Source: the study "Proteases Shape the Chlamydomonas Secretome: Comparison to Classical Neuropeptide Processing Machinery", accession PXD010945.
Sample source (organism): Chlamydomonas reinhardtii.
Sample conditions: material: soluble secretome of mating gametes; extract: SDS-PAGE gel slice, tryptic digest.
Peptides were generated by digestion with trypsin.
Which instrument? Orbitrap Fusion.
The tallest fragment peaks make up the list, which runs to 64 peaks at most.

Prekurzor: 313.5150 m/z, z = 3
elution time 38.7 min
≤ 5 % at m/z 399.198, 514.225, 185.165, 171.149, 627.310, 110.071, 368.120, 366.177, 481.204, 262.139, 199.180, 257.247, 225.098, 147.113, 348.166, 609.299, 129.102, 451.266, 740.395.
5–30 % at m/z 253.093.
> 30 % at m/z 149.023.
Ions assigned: 147.113 -> y(1); 262.139 -> y(2); 399.198 -> y(3); 514.225 -> y(4); 627.310 -> y(5); 740.395 -> y(6); 129.102 -> y(1)-H2O; 609.299 -> y(5)-H2O; 171.149 -> a(2); 110.071 -> Imm-H
Possible identities:
1) VVLLDHDK, probability 99%
PTMs: none
Chemical formula: C42H71N11O13
Theoretical neutral mass: 937.5233 Da
Error: -0.1 ppm
Intensity explained: 17%
Backbone bonds with an ion: 6 of 7
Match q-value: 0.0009
Source protein: anthranilate synthase (CHLRE_06g306601v5, A0A2K3DRC8)
Taxon: Chlamydomonas reinhardtii
Stretches of unproven order: none